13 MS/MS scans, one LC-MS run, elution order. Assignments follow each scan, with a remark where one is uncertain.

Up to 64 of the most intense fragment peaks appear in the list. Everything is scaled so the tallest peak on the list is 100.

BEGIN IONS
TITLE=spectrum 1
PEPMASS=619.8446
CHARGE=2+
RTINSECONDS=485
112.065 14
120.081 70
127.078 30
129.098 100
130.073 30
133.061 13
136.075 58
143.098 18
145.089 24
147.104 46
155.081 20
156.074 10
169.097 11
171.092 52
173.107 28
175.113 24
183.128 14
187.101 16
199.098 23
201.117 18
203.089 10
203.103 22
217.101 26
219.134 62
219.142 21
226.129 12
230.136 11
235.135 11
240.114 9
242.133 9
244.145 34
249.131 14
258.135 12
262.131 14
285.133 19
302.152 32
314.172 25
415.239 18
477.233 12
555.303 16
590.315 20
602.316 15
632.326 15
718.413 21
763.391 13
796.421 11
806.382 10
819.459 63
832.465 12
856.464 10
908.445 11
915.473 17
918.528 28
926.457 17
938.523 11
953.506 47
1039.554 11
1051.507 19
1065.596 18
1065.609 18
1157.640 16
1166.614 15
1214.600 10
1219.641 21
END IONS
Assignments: 477.23: y4+, 590.32: y5+ +I, 718.41: y6+ +K, 819.46: y7+ +T, 918.53: y8+ +V, 1065.60: y9+ +F, 155.08: b2-H2O+, 302.15: b3-H2O+, 120.08: Imm-F
Likeliest peptide: ATFVTKINTDK isolated at M+1 (near certain, 99%)
Intensity explained: 20%; Backbone bonds with an ion: 6 of 10; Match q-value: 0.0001; Order taken from the database: A1-T2, N8-K11

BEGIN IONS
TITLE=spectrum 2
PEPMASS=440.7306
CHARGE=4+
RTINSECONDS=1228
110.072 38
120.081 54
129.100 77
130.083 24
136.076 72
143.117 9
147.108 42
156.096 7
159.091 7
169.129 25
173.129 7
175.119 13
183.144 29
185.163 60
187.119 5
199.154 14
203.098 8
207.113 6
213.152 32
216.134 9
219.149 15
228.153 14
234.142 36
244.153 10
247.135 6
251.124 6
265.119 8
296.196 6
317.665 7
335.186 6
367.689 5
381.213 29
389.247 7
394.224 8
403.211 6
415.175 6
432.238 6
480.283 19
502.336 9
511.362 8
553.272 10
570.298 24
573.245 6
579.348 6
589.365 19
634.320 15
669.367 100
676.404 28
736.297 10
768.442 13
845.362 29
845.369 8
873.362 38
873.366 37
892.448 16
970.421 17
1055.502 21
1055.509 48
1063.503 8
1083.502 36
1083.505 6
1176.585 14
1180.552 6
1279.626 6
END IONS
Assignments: 234.14: y2+ +SK, 381.21: y3+ +F, 480.28: y4+ +V, 579.35: y5+ +V, 676.40: y6+ +P, 573.25: b5+, 736.30: b6+ +Y, 873.36: b7+ +H, 970.42: b8+ +P, 1083.50: b9+ +L, 1180.55: b10+ +P, 1279.63: b11+ +V, 216.13: y2-H2O+, 845.37: a7+, 1055.51: a9+, 296.20: int. PVV, 415.18: int. HNY, 110.07: Imm-H, 120.08: Imm-F, 136.08: Imm-Y
Likeliest peptide: YSAHNYHPLPVVFSK isolated at M+1 (near certain, 99%)
Intensity explained: 37%; Backbone bonds with an ion: 9 of 14; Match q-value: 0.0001; Order taken from the database: Y1-N5, S14-K15

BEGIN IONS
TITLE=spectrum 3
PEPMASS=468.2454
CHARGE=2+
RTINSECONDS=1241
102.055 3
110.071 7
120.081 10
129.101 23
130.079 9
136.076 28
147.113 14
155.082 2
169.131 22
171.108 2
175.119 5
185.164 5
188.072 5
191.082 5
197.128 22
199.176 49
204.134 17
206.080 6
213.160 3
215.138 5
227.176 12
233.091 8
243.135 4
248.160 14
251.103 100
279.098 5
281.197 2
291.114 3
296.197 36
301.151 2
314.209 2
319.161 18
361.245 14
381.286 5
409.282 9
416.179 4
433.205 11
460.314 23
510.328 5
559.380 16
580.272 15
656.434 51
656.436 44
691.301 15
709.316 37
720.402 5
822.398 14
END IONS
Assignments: 147.11: y1+ +K, 204.13: y2+ +G, 319.16: y3+ +N(+0.98), 433.21: y4+ +N, 580.27: y5+ +F, 709.32: y6+ +E, 822.40: y7+ +L, 227.18: b2+ +LL, 129.10: y1-H2O+, 301.15: y3-H2O+, 416.18: y4-NH3+, 691.30: y6-H2O+, 102.06: Imm-E, 120.08: Imm-F
Likeliest peptide: LLEFNN(+0.98)GK (near certain, 98%)
Intensity explained: 27%; Backbone bonds with an ion: 7 of 7; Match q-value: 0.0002; Order taken from the database: none

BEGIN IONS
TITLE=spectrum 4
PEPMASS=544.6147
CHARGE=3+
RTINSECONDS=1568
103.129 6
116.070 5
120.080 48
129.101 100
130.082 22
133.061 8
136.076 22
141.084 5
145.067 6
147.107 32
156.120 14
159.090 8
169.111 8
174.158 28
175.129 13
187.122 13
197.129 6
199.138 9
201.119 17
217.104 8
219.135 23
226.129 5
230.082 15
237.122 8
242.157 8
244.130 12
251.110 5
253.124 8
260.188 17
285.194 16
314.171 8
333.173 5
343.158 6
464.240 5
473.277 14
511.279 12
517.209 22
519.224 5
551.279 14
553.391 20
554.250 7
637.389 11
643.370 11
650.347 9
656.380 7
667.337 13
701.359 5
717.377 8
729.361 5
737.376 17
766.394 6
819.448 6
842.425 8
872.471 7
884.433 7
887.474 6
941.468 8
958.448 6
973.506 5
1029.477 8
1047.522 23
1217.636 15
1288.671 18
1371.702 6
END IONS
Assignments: 717.38: y6+, 1047.52: y9+ +SDK, 1217.64: y11+ +GI, 1288.67: y12+ +A, 230.08: b2+ +ND, 343.16: b3+ +L, 1029.48: b10+, 129.10: y1-H2O+
Likeliest peptide: NDLAGISDKDINDLK isolated at M+1 (very likely, 85%)
Intensity explained: 23%; Backbone bonds with an ion: 6 of 14; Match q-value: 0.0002; Order taken from the database: N1-D2, G5-I6, S7-K9, I11-K15

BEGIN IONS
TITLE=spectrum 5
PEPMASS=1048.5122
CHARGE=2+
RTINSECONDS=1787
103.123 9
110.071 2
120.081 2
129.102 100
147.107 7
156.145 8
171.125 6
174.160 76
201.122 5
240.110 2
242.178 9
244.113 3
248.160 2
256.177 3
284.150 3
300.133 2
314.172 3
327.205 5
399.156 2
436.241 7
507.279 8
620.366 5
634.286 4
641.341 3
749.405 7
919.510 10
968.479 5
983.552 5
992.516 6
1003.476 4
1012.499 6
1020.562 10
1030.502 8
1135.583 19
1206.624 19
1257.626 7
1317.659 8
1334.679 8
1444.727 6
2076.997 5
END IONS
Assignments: 248.16: y2+ +TK, 436.24: y4+ +ST, 507.28: y5+ +A, 620.37: y6+ +I, 749.41: y7+ +E, 919.51: y9+ +GI, 1020.56: y10+ +T, 1135.58: y11+ +N(+0.98), 1206.62: y12+ +A, 1334.68: y13+ +Q, 201.12: b2+ +SL, 634.29: b6+, 129.10: y1-H2O+, 1317.66: y13-NH3+, 1444.73: y14-H2O+, 314.17: int. EIA
Likeliest peptide: SLTSNMQQAN(+0.98)TGIEIASTTK (near certain, 99%)
Intensity explained: 54%; Backbone bonds with an ion: 12 of 19; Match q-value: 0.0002; Order taken from the database: S1-L2, T3-M6, G12-I13, S17-T18, T19-K20

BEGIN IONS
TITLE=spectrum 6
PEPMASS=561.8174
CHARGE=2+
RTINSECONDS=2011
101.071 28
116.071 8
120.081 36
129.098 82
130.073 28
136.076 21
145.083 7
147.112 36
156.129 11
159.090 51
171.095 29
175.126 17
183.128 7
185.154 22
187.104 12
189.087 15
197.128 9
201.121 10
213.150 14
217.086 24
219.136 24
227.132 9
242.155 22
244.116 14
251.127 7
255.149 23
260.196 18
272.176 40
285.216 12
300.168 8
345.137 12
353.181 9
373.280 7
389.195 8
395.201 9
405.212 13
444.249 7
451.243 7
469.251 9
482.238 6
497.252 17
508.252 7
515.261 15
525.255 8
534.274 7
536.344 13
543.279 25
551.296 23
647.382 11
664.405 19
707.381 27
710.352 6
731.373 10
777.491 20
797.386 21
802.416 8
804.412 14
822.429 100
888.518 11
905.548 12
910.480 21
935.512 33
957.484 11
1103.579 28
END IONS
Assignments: 147.11: y1+ +K, 260.20: y2+ +L, 373.28: y3+ +I, 536.34: y4+ +Y, 664.41: y5+ +Q, 777.49: y6+ +I, 905.55: y7+ +Q, 345.14: b3+ +TDQ, 647.38: y5-NH3+, 888.52: y7-NH3+, 189.09: a2+, 101.07: Imm-Q, 136.08: Imm-Y
Likeliest peptide: TDQIQYILK isolated at M+1 (near certain, 99%)
Intensity explained: 19%; Backbone bonds with an ion: 7 of 8; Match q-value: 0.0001; Order taken from the database: T1-D2

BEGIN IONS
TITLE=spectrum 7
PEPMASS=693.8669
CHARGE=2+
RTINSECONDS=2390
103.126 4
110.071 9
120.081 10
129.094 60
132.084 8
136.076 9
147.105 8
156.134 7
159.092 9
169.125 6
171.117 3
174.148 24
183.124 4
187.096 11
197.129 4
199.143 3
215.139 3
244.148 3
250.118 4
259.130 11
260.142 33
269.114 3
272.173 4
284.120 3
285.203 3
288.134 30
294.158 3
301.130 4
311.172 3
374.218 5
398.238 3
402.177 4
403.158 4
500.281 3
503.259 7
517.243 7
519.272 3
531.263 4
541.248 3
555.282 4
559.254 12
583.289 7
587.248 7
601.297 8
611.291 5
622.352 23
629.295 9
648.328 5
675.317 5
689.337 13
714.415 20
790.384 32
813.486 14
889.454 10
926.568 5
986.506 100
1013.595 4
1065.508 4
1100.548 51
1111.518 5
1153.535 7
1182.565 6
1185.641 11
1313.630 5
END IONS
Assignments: nothing assigned
Likeliest peptide: none found

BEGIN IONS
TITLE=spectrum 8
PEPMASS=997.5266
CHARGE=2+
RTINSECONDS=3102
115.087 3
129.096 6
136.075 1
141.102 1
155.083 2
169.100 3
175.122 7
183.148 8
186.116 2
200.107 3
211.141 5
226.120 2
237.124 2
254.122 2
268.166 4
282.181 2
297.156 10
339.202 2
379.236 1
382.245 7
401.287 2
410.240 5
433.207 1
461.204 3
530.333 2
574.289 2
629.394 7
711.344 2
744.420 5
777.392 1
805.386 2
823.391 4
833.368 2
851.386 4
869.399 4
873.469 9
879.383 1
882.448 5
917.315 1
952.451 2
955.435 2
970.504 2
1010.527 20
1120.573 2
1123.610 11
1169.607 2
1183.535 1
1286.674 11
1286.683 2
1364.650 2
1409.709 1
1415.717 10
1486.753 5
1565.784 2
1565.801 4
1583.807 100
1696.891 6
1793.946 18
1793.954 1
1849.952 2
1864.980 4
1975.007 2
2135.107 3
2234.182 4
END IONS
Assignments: 175.12: y1+ +R, 401.29: y3+ +LL, 530.33: y4+ +E, 629.39: y5+ +V, 744.42: y6+ +D, 873.47: y7+ +E, 1010.53: y8+ +H, 1123.61: y9+ +L, 1286.67: y10+ +Y, 1415.72: y11+ +E, 1486.75: y12+ +A, 1583.81: y13+ +P, 1696.89: y14+ +L, 1793.95: y15+ +P, 1864.98: y16+ +A, 297.16: b4+, 410.24: b5+ +L, 1120.57: b11+, 1364.65: b13+ +ED, 1565.80: y13-H2O+, 382.25: a5+, 226.12: int. GAP, 282.18: int. APL, 339.20: int. GAPL, 379.24: int. APLP, 461.20: int. PAEY, 574.29: int. PAEYL, 711.34: int. PAEYLH, 136.08: Imm-Y
Likeliest peptide: AGAPLPAEYLHEDVELLR isolated at M+1 (near certain, 99%)
Intensity explained: 74%; Backbone bonds with an ion: 15 of 17; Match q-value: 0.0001; Order taken from the database: A1-G2

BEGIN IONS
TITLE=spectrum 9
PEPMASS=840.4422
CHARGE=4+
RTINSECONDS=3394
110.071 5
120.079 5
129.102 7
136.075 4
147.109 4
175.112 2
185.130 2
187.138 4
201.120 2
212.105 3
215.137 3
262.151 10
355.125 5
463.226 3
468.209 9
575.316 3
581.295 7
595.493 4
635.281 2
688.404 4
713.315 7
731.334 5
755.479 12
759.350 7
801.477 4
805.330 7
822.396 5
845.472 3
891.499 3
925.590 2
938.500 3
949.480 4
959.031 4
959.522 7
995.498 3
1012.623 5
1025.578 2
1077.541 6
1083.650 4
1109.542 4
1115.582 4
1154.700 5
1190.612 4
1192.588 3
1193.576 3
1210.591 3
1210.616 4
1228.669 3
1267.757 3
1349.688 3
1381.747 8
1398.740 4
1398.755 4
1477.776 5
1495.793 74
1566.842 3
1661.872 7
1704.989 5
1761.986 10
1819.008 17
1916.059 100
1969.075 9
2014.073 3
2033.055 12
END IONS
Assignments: 575.32: y5+, 688.40: y6+ +I, 801.48: y7+ +L, 1025.58: y9+ +SH, 1381.75: y12+ +LQD, 1704.99: y15+ +PIL, 1761.99: y16+ +G, 1819.01: y17+ +G, 1916.06: y18+ +P, 212.11: int. PGG, 110.07: Imm-H, 136.08: Imm-Y
Likeliest peptide: YPHHPYGAQYARPGGPILLQDSHLIESLAR isolated at M+2 (very likely, 85%)
Intensity explained: 34%; Backbone bonds with an ion: 9 of 29; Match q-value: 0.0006; Order taken from the database: Y1-R12, P16-L18, L19-D21, S22-H23, E26-R30

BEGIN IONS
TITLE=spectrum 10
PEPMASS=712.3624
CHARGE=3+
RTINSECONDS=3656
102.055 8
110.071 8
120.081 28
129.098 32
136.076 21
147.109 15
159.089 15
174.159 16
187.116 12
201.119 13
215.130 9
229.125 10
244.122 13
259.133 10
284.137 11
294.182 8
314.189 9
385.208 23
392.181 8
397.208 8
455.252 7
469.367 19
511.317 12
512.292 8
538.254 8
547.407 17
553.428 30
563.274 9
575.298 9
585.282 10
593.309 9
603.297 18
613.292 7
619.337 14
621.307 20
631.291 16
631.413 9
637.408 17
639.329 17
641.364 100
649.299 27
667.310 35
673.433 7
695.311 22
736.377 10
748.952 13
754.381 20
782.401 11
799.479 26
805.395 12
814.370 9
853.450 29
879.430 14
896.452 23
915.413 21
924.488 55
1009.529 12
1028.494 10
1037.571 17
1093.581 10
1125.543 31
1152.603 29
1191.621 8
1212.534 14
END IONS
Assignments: 538.25: y4+, 814.37: y6+ +FE, 915.41: y7+ +T, 1028.49: y8+ +L, 1125.54: y9+ +P, 563.27: y9++, 619.34: b5+, 782.40: b6+ +Y, 896.45: b7+ +N, 1009.53: b8+ +L, 392.18: y3-NH3+, 879.43: b7-NH3+, 102.06: Imm-E, 120.08: Imm-F, 136.08: Imm-Y
Likeliest peptide: KVIDYYNLPLTFEEFDK isolated at M+1 (near certain, 99%)
Intensity explained: 21%; Backbone bonds with an ion: 8 of 16; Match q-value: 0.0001; Order taken from the database: K1-Y5, F12-E13, E14-K17

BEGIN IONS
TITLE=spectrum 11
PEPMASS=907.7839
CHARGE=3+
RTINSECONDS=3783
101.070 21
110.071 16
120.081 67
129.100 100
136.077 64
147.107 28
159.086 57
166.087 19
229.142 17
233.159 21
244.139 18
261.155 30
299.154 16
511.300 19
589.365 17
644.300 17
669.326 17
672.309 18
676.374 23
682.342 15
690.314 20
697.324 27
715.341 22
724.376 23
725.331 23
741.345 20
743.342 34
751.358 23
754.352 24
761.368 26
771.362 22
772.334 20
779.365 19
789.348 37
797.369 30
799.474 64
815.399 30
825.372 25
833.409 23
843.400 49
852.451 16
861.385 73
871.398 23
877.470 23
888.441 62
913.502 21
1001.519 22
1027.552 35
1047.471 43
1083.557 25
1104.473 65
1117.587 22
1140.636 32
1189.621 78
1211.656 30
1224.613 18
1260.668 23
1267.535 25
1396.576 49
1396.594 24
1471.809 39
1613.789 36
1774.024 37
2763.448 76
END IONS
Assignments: 799.47: y7+, 913.50: y8+ +N, 1027.55: y9+ +N, 1140.64: y10+ +L, 1211.66: y11+ +A, 861.39: b7+, 1047.47: b8+ +W, 1104.47: b9+ +G, 1267.54: b10+ +Y, 1396.58: b11+ +E, 244.14: a2+, 101.07: Imm-Q, 120.08: Imm-F, 136.08: Imm-Y
Likeliest peptide: DREESPFWGYEIALNNPQNSILK isolated at M+1 (very likely, 90%)
Intensity explained: 30%; Backbone bonds with an ion: 10 of 22; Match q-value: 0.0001; Order taken from the database: D1-F7, P17-K23

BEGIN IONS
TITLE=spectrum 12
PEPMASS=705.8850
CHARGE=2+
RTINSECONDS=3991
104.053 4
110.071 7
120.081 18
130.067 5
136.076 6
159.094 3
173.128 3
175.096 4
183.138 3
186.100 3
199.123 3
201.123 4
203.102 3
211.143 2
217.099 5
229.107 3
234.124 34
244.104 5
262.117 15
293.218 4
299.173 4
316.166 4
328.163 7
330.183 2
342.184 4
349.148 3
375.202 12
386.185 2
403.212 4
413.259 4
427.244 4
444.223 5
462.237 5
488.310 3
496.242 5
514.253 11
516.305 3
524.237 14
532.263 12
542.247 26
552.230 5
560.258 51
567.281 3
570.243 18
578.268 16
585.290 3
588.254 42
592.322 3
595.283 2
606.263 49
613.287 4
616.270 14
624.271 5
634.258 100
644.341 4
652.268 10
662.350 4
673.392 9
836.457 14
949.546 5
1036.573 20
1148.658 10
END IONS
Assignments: 488.31: y4+, 673.39: y6+ +GQ, 836.46: y7+ +Y, 949.55: y8+ +L, 1036.57: y9+ +S, 262.12: b2+ +NF, 375.20: b3+ +L, 462.24: b4+ +S, 444.22: b4-H2O+, 234.12: a2+, 299.17: int. GQL, 120.08: Imm-F, 136.08: Imm-Y
Likeliest peptide: NFLSLYGQLLN(+0.98)K (likely, 65%)

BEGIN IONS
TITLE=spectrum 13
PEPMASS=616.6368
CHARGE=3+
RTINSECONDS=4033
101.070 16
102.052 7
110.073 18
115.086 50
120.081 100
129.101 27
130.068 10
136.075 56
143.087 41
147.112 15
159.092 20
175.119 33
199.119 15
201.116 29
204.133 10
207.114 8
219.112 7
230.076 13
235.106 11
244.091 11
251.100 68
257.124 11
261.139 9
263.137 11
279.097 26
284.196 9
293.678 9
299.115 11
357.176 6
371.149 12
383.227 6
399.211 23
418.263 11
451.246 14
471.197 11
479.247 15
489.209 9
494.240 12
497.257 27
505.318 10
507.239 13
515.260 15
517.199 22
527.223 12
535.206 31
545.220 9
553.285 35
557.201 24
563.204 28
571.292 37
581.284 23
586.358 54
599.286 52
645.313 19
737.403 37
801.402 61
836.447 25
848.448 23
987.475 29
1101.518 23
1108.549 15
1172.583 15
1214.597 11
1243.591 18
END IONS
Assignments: 147.11: y1+ +K, 204.13: y2+ +G, 418.26: y4+ +LT, 586.36: y6+ +PA, 293.68: y6++, 848.45: y8+ +DF, 279.10: b2+ +DY, 129.10: y1-H2O+, 251.10: a2+, 357.18: int. IQD, 383.23: int. PALT, 101.07: Imm-Q, 120.08: Imm-F, 136.08: Imm-Y
Likeliest peptide: DYYDISIQDFPALTGK isolated at M+2 (likely, 75%)

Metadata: Protein digestion was performed with trypsin.